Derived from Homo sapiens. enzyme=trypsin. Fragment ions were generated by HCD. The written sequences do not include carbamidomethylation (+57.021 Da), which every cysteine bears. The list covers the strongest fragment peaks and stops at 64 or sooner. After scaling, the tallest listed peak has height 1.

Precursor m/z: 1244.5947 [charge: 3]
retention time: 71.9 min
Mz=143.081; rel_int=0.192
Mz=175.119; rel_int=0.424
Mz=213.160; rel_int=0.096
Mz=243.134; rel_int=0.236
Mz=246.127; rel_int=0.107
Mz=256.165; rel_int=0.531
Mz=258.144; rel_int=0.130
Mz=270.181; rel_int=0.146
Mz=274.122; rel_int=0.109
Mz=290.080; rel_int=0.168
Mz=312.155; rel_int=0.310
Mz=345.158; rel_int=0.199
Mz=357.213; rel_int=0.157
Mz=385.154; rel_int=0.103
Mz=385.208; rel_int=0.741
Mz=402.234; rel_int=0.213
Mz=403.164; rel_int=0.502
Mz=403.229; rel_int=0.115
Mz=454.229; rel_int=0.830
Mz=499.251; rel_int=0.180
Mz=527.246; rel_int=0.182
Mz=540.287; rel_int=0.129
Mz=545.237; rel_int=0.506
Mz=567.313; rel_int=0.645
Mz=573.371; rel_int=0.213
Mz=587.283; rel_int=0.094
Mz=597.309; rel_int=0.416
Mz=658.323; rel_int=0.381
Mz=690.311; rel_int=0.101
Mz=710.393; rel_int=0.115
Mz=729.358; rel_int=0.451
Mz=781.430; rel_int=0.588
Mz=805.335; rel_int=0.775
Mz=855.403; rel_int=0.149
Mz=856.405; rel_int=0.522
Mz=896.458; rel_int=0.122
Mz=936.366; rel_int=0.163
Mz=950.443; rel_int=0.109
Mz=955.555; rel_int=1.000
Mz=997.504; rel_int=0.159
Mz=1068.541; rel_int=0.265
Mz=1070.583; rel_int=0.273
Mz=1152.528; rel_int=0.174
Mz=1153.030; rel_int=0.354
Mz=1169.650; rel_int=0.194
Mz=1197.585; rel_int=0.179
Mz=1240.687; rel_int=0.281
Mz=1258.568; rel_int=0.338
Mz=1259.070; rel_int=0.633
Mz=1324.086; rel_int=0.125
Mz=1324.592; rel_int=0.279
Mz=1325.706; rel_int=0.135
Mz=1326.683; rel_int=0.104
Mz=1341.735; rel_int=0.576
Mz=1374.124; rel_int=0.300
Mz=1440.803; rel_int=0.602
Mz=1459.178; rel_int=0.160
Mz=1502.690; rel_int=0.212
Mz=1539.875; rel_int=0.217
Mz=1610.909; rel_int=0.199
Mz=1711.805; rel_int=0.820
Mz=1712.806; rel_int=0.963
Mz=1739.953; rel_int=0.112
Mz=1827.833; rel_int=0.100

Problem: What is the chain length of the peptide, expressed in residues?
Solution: 34 residues long.

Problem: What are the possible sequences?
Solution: (carb)-VLECLASGIVMPDGSGIYDPCEKEATDAIGHLDR [almost certain, 99%]

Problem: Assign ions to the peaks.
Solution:
b1	143.08
y1	175.12
internal IV	213.16
internal LE	243.13
internal CL-28	246.13
b2	256.17
internal EK	258.14
internal GIV	270.18
internal CL	274.12
internal EC	290.08
internal CLA	345.16
a3	357.21
internal LEC-18	385.15
b3	385.21
internal LEC	403.16
y3	403.23
y9^2	499.25
internal PDGSGI	527.25
y4	540.29
b4	545.24
y5	597.31
b5	658.32
y6	710.39
b6	729.36
y7	781.43
b8-18	855.40
y15^2	856.41
y8	896.46
y9	997.50
y10	1068.54
y21^2	1152.53
y21^2 isotope	1153.03
y11	1197.59
y23^2	1258.57
b23-18^2	1259.07
y24^2	1324.09
y24^2 isotope	1324.59
y15	1711.81
b32-18^2	1712.81

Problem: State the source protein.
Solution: Interleukin enhancer-binding factor 3 (ILF3, Q12906), residues 275 to 308.